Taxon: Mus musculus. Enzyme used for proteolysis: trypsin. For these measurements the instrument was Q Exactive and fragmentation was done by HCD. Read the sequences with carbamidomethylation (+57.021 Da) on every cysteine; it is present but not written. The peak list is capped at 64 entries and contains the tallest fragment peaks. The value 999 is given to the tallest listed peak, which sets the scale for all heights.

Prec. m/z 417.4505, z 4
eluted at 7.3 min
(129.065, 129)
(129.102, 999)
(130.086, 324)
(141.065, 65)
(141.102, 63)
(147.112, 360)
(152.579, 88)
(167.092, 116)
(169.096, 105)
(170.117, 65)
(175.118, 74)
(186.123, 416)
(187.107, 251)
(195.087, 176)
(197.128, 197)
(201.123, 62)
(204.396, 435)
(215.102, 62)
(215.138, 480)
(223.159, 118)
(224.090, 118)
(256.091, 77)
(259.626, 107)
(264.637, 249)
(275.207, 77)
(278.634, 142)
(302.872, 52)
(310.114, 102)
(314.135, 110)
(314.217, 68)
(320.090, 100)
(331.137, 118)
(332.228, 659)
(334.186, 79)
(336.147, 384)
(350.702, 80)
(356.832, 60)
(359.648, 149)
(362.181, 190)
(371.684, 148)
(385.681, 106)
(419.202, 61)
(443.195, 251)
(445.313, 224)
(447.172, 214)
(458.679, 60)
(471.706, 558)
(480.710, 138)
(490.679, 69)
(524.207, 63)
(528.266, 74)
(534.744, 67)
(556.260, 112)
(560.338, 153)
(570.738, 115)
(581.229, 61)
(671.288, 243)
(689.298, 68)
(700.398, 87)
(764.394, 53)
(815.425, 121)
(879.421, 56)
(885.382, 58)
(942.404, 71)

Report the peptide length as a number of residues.
15 residues in total.

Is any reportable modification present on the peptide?
Affirmative: oxidation on M10.

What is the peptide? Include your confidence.
EIHGHDVDGM[+15.9949]DLGKK (0.99)

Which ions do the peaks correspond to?
147.112  y1+ +K
275.207  y2+ +K
332.228  y3+ +G
445.313  y4+ +L
223.159  y4++
560.338  y5+ +D
764.394  y7+ +GM[+15.9949]
879.421  y8+ +D
689.298  b6+
480.710  b9++ +VDG
129.102  y1-H2O+
130.086  y1-NH3+
314.217  y3-H2O+
700.398  y7-CH4SO+
815.425  y8-CH4SO+
362.181  b3-H2O+
419.202  b4-H2O+
556.260  b5-H2O+
278.634  b5-H2O++
671.288  b6-H2O+
336.147  b6-H2O++
385.681  b7-H2O++
885.382  b8-H2O+
443.195  b8-H2O++
942.404  b9-H2O+
471.706  b9-H2O++
215.138  a2+
167.092  int. HG-CO
186.123  int. GK
187.107  int. DV-CO
195.087  int. HG
215.102  int. DV
310.114  int. GHD
320.090  int. DGM[+15.9949]
447.172  int. HGHD

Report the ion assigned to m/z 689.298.
The peak at m/z 689.298 comes from b6+, that is, the first 6 residues (EIHGHD), charge 1+.